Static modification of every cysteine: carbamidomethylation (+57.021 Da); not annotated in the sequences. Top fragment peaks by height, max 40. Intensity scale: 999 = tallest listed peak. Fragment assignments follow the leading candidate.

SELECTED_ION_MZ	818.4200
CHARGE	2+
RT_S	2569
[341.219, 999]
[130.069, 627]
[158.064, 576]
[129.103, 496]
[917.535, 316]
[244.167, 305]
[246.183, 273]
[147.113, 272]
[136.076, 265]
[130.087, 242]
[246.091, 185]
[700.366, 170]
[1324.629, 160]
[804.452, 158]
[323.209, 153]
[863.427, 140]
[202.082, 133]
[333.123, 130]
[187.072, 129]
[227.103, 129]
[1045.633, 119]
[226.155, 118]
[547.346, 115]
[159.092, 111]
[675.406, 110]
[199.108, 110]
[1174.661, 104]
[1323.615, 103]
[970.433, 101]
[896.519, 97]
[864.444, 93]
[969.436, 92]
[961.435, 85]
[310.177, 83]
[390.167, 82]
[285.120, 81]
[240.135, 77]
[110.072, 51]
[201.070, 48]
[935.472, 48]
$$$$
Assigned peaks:
mz,ion
147.113,y(1)
246.183,y(2)
547.346,y(5)
675.406,y(6)
804.452,y(7)
917.535,y(8)
1045.633,y(9)
1174.661,y(10)
246.091,b(2)
333.123,b(3)
961.435,b(8)
129.103,y(1)-H2O
130.087,y(1)-NH3
Best candidate: MNSEEKLEQSTIVK
Certainty: 99%
Modifications: none
Chemical formula: C68H118N18O26S
Theoretical neutral mass: 1634.8185 Da
Mass error: +4.2 ppm
Share of listed intensity explained: 34%
Bond coverage: 10 of 13
Source protein: Peptidyl-prolyl cis-trans isomerase FKBP4 (FKBP4, Q02790)
Species: Homo sapiens
Stretches of unproven order: M1-N2, S10-I12

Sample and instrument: The sample comes from Homo sapiens. Tandem mass spectra were obtained by HCD.